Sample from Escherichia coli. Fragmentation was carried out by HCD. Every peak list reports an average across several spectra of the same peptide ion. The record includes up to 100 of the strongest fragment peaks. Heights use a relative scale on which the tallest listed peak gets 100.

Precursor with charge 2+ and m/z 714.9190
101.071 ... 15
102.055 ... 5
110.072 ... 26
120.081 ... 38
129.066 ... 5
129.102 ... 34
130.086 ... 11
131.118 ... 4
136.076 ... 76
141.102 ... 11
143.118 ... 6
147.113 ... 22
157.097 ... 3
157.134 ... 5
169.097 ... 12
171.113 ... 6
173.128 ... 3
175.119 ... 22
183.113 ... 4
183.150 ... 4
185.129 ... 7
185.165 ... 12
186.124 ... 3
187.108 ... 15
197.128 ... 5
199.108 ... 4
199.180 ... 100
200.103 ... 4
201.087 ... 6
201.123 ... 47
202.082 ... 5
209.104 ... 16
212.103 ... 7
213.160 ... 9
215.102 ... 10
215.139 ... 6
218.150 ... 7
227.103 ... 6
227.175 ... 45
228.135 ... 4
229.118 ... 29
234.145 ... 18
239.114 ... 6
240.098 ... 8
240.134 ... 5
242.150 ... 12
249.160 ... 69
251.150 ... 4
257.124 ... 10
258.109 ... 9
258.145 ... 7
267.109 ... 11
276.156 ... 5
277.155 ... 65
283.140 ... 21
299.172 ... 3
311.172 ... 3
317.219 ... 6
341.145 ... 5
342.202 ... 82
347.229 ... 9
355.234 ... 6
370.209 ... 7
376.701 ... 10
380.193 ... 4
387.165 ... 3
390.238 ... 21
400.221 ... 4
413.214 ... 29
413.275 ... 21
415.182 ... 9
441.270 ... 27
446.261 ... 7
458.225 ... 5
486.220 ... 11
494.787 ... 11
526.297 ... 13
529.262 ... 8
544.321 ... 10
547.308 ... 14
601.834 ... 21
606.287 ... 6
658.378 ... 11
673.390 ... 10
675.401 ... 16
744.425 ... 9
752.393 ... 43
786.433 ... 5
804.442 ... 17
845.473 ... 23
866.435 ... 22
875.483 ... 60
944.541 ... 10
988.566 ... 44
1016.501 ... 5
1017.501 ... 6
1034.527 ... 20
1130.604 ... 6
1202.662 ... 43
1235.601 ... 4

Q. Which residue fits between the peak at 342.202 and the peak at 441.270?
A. For a gap of 99.068, the match is valine (V), with residue mass 99.068.

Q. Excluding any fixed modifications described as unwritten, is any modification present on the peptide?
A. The answer is no.

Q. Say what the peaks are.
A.
ion	m/z
a2	199.18
b3	342.20
y8	875.48
b2	227.18
y9	988.57
y11	1202.66
y1-H2O	129.10
b4	441.27
y1	147.11
a4	413.28
y11++	601.83
y2	234.15
y7	804.44
y6	675.40
y5	547.31
y1-NH3	130.09
y12++	658.38
y9++	494.79
y10++	544.32
y3	347.23
internal EKAE	458.23
E immonium	102.06
y7-H2O	786.43
internal AEKA	400.22

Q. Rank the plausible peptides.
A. LIDVIAEKAELSK
Assignment confidence: 99%

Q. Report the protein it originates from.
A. DNA-binding protein HU-alpha (hupA, P0ACF0), residues 6 to 18.

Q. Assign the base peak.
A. Peak m/z 199.180 -> a2: the first 2 residues (LI), charge 1+, minus CO.

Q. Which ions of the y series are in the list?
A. y1, y2, y3, y5, y6, y7, y8, y9, y10, y11 and y12.